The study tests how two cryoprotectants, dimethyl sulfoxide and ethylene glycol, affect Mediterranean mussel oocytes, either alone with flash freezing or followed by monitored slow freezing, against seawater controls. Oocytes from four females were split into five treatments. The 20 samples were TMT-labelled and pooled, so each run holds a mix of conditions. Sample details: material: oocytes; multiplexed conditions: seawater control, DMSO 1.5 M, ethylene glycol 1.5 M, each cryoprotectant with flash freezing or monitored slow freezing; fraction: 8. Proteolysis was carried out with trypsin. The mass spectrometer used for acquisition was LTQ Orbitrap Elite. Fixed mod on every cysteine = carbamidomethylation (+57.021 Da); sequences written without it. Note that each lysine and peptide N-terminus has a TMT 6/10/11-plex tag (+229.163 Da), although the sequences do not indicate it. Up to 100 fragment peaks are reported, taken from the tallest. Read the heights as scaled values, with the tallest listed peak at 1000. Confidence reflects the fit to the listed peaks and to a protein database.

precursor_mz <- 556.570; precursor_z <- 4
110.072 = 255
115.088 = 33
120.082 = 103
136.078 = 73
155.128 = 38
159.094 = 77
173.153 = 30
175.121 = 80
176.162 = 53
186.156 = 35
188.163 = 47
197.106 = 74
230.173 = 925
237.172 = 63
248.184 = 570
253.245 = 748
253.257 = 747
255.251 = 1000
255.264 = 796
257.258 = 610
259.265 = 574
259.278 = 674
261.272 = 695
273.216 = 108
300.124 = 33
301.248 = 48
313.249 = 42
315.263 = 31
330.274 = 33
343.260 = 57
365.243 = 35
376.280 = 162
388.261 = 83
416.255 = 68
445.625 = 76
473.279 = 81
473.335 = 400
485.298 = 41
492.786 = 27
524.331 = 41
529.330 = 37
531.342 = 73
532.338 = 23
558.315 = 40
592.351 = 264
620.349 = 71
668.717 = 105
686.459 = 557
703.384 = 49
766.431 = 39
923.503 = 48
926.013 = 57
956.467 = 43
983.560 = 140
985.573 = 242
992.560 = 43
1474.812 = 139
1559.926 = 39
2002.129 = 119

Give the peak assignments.
* 376.280 = y1 +K
* 473.335 = y2 +P
* 237.172 = y2++
* 686.459 = y4 +GR
* 985.573 = y7 +PSD
* 416.255 = b1 +W
* 473.279 = b2 +G
* 620.349 = b3 +F
* 703.384 = b8-NH3++
* 388.261 = a1
* 592.351 = a3
* 120.082 = immonium F
* 159.094 = immonium W
* 230.173 = cleaved tag

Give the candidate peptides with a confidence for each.
  WGFM(ox)NKPSDGRPK	90%